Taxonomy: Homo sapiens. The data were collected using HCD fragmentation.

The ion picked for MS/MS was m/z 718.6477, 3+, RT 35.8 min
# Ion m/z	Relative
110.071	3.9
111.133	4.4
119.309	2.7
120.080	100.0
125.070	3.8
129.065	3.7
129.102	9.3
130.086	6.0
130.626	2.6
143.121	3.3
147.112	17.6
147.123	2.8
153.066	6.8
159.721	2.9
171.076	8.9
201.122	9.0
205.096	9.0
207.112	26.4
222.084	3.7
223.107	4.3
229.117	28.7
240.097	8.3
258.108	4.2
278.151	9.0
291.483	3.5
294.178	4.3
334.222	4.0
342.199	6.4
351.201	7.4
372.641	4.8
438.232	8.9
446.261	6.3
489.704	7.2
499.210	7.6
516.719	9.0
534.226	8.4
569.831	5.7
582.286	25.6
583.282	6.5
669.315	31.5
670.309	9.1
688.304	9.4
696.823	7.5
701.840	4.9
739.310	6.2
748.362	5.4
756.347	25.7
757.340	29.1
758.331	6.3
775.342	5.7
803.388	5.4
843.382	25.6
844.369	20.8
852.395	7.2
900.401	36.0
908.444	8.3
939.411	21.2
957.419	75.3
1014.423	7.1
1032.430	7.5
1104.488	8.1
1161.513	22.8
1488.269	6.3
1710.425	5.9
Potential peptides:
- GGSHTTFSSTSFGGSSSGSSGFK [secure, 99%]
Molecular formula: C90H132N26O36
Calculated mass: 2152.9298 Da
Precursor error: -3.9 ppm
Bond coverage: 13 of 22
Observed mass: 2152.921 Da
Assigned peaks:
147.11  y(1)
294.18  y(2)
351.20  y(3)
438.23  y(4)
582.29  y(6)
669.32  y(7)
756.35  y(8)
843.38  y(9)
900.40  y(10)
957.42  y(11)
1104.49  y(12)
688.30  b(7)
775.34  b(8)
129.10  y(1)-H2O
130.09  y(1)-NH3
939.41  y(11)-H2O
1032.43  b(11)-H2O
516.72  b(11)-H2O²⁺
205.10  internal FG
110.07  imm. H
120.08  imm. F